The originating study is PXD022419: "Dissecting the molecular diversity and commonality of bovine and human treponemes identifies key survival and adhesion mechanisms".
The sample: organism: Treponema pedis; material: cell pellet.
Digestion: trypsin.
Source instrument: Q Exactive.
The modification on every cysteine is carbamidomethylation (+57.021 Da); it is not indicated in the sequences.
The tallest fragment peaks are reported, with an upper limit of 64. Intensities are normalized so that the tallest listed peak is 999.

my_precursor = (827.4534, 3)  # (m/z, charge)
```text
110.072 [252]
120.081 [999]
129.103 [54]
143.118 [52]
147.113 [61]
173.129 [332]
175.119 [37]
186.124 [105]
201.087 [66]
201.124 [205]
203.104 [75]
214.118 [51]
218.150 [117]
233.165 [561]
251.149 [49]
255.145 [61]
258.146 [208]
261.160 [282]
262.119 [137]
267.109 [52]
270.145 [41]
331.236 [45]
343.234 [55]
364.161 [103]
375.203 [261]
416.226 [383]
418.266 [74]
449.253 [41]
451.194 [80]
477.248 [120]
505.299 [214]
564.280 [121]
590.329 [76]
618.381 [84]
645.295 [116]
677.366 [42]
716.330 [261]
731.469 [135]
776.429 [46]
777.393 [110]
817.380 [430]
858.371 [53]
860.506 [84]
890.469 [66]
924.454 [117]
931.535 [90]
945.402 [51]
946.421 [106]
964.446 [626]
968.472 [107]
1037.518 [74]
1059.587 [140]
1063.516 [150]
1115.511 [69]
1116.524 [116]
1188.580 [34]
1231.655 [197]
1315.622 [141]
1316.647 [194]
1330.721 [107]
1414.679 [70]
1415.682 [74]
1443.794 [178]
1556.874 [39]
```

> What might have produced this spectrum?
#1 IFNVSPEHIIVGN(deam)GAAELISSLAK	0.98

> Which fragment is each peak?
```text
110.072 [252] [imm(H)]
120.081 [999] [imm(F)]
129.103 [54] [y1-H2O]
143.118 [52] [?]
147.113 [61] [y1]
173.129 [332] [?]
175.119 [37] [?]
186.124 [105] [int(NV-CO)]
201.087 [66] [int(AE)]
201.124 [205] [y2-NH3]
203.104 [75] [?]
214.118 [51] [int(NV)]
218.150 [117] [y2]
233.165 [561] [a2]
251.149 [49] [int(HI)]
255.145 [61] [?]
258.146 [208] [?]
261.160 [282] [b2]
262.119 [137] [int(FN)]
267.109 [52] [int(EH)]
270.145 [41] [?]
331.236 [45] [y3]
343.234 [55] [?]
364.161 [103] [int(PEH)]
375.203 [261] [b3]
416.226 [383] [?]
418.266 [74] [y4]
449.253 [41] [?]
451.194 [80] [int(SPEH)]
477.248 [120] [int(PEHI)]
505.299 [214] [y5]
564.280 [121] [?]
590.329 [76] [int(PEHII)]
618.381 [84] [y6]
645.295 [116] [?]
677.366 [42] [?]
716.330 [261] [?]
731.469 [135] [y7]
776.429 [46] [?]
777.393 [110] [?]
817.380 [430] [?]
858.371 [53] [?]
860.506 [84] [y8]
890.469 [66] [?]
924.454 [117] [b8]
931.535 [90] [y9]
945.402 [51] [?]
946.421 [106] [?]
964.446 [626] [?]
968.472 [107] [?]
1037.518 [74] [?]
1059.587 [140] [y11]
1063.516 [150] [?]
1115.511 [69] [?]
1116.524 [116] [?]
1188.580 [34] [?]
1231.655 [197] [y13]
1315.622 [141] [?]
1316.647 [194] [?]
1330.721 [107] [y14]
1414.679 [70] [?]
1415.682 [74] [?]
1443.794 [178] [y15]
1556.874 [39] [y16]
```

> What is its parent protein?
Aminotransferase (TPE_1960, S6A8U4, Treponema pedis), residues 335 to 358.

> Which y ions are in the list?
y1, y2, y3, y4, y5, y6, y7, y8, y9, y11, y13, y14, y15 and y16.